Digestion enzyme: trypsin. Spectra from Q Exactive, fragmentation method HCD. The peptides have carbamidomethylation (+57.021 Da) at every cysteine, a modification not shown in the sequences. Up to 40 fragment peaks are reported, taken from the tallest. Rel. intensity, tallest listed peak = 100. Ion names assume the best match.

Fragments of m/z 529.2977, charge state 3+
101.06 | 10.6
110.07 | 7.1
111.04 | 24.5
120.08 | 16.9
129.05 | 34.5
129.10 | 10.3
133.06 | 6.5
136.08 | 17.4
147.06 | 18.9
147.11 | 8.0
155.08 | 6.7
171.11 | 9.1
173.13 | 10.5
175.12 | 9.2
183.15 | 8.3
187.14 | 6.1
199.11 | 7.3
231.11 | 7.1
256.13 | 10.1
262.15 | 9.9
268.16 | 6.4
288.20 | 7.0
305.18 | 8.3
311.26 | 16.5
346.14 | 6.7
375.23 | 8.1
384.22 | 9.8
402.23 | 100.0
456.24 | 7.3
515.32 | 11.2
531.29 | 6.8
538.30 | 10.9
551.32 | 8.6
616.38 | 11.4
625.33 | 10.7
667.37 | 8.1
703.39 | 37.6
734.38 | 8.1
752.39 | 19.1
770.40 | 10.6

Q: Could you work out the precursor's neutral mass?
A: Result 1584.871 Da; calc: (m/z − 1.00728) × 3.

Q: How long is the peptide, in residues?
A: 17 residues.

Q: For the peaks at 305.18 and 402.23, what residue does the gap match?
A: The gap amounts to 97.05; the matching residue is proline (P) at residue mass 97.05.

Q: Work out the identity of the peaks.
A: 147.11 y1 +K, 305.18 y3 +GT, 402.23 y4 +P, 515.32 y5 +I, 703.39 y7 +ST, 199.11 b2 +TP, 456.24 b5 +IGS, 770.40 b9, 129.10 y1-H2O, 384.22 y4-H2O, 551.32 b6-H2O, 752.39 b9-H2O, 171.11 a2, 155.08 int PG, 256.13 int PGT, 268.16 int PIG

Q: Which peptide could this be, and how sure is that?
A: {"TPIGSIGGSLSTIPGTK": "99%"}

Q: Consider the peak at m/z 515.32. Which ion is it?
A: You are looking at y5 at m/z 515.32, which corresponds to the last 5 residues (IPGTK), charge 1+.

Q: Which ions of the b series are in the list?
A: b2, b5 and b9.

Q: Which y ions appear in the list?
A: y1, y3, y4, y5 and y7.